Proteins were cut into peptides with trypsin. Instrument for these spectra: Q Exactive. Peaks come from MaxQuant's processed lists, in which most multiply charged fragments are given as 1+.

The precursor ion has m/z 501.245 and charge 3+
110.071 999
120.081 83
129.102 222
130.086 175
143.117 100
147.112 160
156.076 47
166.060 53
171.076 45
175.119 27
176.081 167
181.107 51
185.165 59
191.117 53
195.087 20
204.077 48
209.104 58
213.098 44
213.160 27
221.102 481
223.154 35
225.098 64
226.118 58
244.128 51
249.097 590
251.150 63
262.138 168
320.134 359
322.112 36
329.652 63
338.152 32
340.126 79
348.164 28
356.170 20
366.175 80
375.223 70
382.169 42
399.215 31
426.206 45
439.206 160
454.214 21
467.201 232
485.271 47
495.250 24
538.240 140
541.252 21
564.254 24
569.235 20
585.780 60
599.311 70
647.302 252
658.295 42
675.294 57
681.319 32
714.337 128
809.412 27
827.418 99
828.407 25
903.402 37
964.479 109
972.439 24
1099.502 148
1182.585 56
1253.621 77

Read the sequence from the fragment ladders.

The precursor is at m/z 501.245, its charge is 3+, and its neutral mass is 1500.713 Da.

y series from the C-terminal end, starting value H2O + H+ (19.018):
y1 147.112: +128.094 = K
y2 262.138: +115.026 = D
y3 375.223: +113.085 = L/I
y5 599.311: +224.088 = possibly H + S
y6 714.337: +115.026 = D
y7 827.418: +113.081 = L/I
y8 964.479: +137.061 = H
y10 1182.585: +218.106 = possibly A + F
y11 1253.621: +71.036 = A
From the last y ion up to MH+: 248.10 = possibly F + T, or M(+15.99) + T

The b ions, taken from the N-terminus, build up from a proton (1.007):
b2 249.097: +248.090 = possibly M(+15.99) + T
b3 320.134: +71.037 = A
b4 467.201: +147.067 = F
b5 538.240: +71.039 = A
b6 675.294: +137.054 = H
b8 903.402: +228.108 = possibly D + L/I, or E + V, or M + P

The steps fix [248.090 Da]AFAHLD[224.088 Da]LDK, where a mass stands for residues that they leave open. L is written for L/I.

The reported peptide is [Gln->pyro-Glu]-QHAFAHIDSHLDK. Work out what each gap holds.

Gap 248.090 -> [Gln->pyro-Glu]-QH (248.091)
Gap 224.088 -> SH (224.091)
Calculated mass 1500.711 Da; observed 1500.713 Da.

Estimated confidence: 99%
Fragment assignments: y1 147.11; y2 262.14; y3 375.22; y5 599.31; y6 714.34; y7 827.42; y8 964.48; y10 1182.59; y11 1253.62; b2 249.10; b3 320.13; b4 467.20; b5 538.24; b6 675.29; b6++ 338.15; b8 903.40; b10++ 564.25; y1-H2O 129.10; y1-NH3 130.09; y2-H2O 244.13; y4-NH3 495.25; y7-H2O 809.41; b4-H2O++ 225.10; a2 221.10; a4 439.21; a6 647.30; HA-CO internal 181.11; HA internal 209.10; HI-CO internal 223.15; HI internal 251.15; DSH-H2O internal 322.11; DSH internal 340.13; HAF internal 356.17; HID internal 366.18; immonium H 110.07; immonium F 120.08